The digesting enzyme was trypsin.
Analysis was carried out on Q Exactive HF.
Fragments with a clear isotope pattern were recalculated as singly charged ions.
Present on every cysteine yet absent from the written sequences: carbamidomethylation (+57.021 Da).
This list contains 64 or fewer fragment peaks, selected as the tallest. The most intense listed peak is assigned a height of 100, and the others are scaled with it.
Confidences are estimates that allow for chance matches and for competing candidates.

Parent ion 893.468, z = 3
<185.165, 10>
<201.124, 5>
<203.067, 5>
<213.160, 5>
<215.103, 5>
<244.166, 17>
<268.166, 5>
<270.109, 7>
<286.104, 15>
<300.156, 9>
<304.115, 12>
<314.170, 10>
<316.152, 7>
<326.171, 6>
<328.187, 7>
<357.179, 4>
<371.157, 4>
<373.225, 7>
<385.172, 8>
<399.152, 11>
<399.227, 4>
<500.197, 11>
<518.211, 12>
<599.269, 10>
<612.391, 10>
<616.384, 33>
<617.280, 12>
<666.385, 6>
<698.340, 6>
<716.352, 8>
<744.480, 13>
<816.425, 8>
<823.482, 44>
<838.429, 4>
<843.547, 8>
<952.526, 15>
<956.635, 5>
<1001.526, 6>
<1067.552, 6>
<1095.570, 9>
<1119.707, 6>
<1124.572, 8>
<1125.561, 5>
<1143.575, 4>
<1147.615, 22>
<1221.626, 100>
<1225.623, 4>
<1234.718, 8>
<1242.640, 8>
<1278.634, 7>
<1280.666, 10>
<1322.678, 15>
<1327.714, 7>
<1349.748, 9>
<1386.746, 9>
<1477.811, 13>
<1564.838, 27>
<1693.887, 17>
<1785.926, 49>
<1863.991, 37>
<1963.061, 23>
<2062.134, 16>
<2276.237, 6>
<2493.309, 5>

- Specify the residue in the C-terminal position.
  Lysine, symbol K.

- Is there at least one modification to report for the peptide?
  No modifications to list.

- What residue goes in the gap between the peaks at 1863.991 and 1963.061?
  The interval measures 99.070 and matches valine (V), residue mass 99.068.

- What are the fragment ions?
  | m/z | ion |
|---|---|
| 244.17 | y2 +PK |
| 616.38 | y5 +PFK |
| 744.48 | y6 +K |
| 843.55 | y7 +V |
| 956.64 | y8 +I |
| 1119.71 | y9 +Y |
| 1234.72 | y10 +D |
| 1349.75 | y11 +D |
| 1477.81 | y13 +GA |
| 1564.84 | y14 +S |
| 1693.89 | y15 +E |
| 1863.99 | y17 +GL |
| 1963.06 | y18 +V |
| 2062.13 | y19 +V |
| 2276.24 | y21 +DV |
| 203.07 | b2 +SD |
| 304.12 | b3 +T |
| 518.21 | b5 +VD |
| 617.28 | b6 +V |
| 716.35 | b7 +V |
| 286.10 | b3-H2O |
| 385.17 | b4-H2O |
| 500.20 | b5-H2O |
| 599.27 | b6-H2O |
| 698.34 | b7-H2O |
| 185.17 | int. IV-CO |
| 201.12 | int. TV |
| 213.16 | int. IV |
| 215.10 | int. VD |
| 300.16 | int. GLE |
| 314.17 | int. VDV |
| 316.15 | int. DTV |
| 373.23 | int. KPF |
| 399.23 | int. VGLE |

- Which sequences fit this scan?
  * SDTVDVVVGLESGADDYIVKPFKPK | very strong